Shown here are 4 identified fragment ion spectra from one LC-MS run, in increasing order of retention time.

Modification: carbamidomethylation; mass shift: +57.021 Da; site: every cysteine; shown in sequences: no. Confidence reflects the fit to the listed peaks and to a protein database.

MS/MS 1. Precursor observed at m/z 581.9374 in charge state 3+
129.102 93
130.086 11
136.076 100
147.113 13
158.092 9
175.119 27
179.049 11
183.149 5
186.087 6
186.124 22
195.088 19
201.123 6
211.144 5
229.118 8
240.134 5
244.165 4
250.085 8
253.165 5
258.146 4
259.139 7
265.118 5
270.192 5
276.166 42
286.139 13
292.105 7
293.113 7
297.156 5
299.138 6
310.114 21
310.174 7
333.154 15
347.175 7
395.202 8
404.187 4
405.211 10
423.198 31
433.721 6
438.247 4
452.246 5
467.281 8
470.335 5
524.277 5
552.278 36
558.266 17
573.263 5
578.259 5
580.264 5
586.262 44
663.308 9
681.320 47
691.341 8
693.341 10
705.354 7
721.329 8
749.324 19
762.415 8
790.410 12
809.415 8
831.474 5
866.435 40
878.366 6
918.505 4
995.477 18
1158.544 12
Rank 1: HGDLYYEGKEFETR (very high)
PTMs: none; Precursor error: +0.2 ppm; Species: Homo sapiens
Interpreted peaks:
  175.119 y1
  276.166 y2
  405.211 y3
  552.278 y4
  681.320 y5
  809.415 y6
  866.435 y7
  433.721 y7(2+)
  995.477 y8
  1158.544 y9
  195.088 b2
  310.114 b3
  423.198 b4
  586.262 b5
  749.324 b6
  878.366 b7
  158.092 y1-NH3
  259.139 y2-NH3
  663.308 y5-H2O
  292.105 b3-H2O
  395.202 a4
  558.266 a5
  721.329 a6
  186.124 int GK
  201.123 int DL-CO
  229.118 int DL
  240.134 int KE-H2O
  258.146 int KE
  265.118 int YE-CO
  286.139 int GDL
  293.113 int YE
  136.076 imm(Y)

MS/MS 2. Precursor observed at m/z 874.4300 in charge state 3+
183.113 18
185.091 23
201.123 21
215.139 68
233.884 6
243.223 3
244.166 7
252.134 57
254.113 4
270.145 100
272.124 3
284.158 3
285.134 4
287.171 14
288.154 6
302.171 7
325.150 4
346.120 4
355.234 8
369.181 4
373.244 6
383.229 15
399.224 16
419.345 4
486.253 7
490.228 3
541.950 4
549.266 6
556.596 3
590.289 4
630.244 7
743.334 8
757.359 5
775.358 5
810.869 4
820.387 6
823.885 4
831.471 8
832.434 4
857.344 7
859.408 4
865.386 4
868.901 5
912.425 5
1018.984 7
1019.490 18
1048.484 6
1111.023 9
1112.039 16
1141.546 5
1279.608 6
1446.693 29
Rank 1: VTSIPSPSSAFTPAHATTSSHASPSPV (high)
PTMs: none; Precursor error: -3.3 ppm; Species: Homo sapiens
Interpreted peaks:
  215.139 y2
  302.171 y3
  399.224 y4
  486.253 y5
  1141.546 y12
  1446.693 y15
  1018.984 y21(2+)
  1111.023 y23(2+)
  201.123 b2
  288.154 b3
  1112.039 b23(2+)
  284.158 y3-H2O
  183.113 b2-H2O
  270.145 b3-H2O
  383.229 b4-H2O
  185.091 int PS
  254.113 int SPS-H2O
  272.124 int SPS
  490.228 int PSSAF

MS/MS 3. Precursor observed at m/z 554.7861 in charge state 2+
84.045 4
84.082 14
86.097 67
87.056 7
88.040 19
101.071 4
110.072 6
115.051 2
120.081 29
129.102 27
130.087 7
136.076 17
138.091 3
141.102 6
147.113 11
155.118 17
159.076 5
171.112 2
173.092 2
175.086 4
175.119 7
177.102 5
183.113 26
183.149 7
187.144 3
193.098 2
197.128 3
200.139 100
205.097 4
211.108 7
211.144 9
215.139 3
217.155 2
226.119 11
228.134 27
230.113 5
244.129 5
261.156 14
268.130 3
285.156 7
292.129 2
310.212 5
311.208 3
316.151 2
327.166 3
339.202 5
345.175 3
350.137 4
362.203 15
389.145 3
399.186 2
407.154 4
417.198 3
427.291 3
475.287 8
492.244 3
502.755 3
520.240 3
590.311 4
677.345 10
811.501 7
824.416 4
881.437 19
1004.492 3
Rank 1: NLGFSDLTNK (very high)
PTMs: none; Precursor error: +1.5 ppm; Species: Homo sapiens
Interpreted peaks:
  147.113 y1
  261.156 y2
  362.203 y3
  475.287 y4
  590.311 y5
  677.345 y6
  824.416 y7
  881.437 y8
  228.134 b2
  285.156 b3
  129.102 y1-H2O
  130.087 y1-NH3
  244.129 y2-NH3
  345.175 y3-NH3
  211.108 b2-NH3
  268.130 b3-NH3
  87.056 a1
  200.139 a2
  171.112 int LG
  177.102 int GF-CO
  187.144 int LT-CO
  197.128 int LT-H2O
  205.097 int GF
  215.139 int LT
  292.129 int GFS
  316.151 int SDL
  350.137 int FSD
  407.154 int GFSD
  417.198 int SDLT
  84.082 imm(K-NH3)
  86.097 imm(L/I)
  88.040 imm(D)
  120.081 imm(F)

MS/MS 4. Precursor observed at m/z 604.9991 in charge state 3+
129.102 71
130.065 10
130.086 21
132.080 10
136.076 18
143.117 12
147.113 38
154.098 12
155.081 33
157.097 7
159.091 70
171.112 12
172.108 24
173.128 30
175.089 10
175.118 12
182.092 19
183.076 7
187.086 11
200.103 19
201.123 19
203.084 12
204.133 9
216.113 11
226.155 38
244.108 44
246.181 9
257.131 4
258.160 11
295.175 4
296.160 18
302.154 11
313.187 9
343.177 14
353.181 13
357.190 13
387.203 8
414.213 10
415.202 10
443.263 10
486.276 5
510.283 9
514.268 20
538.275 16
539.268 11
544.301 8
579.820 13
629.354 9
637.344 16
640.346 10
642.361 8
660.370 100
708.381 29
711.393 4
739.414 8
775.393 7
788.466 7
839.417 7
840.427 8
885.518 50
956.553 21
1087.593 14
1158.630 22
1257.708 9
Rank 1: QALGWVAMAPKPGPYVK (very high)
PTMs: none; Precursor error: -0.1 ppm; Species: Homo sapiens
Interpreted peaks:
  147.113 y1
  246.181 y2
  660.370 y6
  788.466 y7
  885.518 y8
  443.263 y8(2+)
  956.553 y9
  1087.593 y10
  544.301 y10(2+)
  1158.630 y11
  579.820 y11(2+)
  1257.708 y12
  629.354 y12(2+)
  200.103 b2
  313.187 b3
  129.102 y1-H2O
  130.086 y1-NH3
  182.092 b2-H2O
  183.076 b2-NH3
  295.175 b3-H2O
  296.160 b3-NH3
  353.181 b4-NH3
  538.275 b5-H2O
  637.344 b6-H2O
  708.381 b7-H2O
  839.417 b8-H2O
  172.108 a2
  143.117 int LG-CO
  155.081 int PG
  171.112 int LG
  175.089 int AM-CO
  203.084 int AM
  216.113 int GW-CO
  226.155 int PK
  244.108 int GW
  302.154 int VAM
  343.177 int GWV
  357.190 int LGW
  414.213 int GWVA
  514.268 int PGPYV
  640.346 int PKPGPY
  136.076 imm(Y)
  159.091 imm(W)
  840.427 b8-H2O+i

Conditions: The origin of the sample is Homo sapiens. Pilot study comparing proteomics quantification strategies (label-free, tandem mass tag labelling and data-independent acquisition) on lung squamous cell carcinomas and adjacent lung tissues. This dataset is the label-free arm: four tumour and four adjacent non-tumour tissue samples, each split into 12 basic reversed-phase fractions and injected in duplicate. Sample conditions: material: lung tissue; clinical group: lung squamous cell carcinoma tumor; method: label-free LC-MS/MS, Q Exactive, basic reversed-phase fractionation; fraction: bRPLC fraction 02. The fragments were produced by HCD.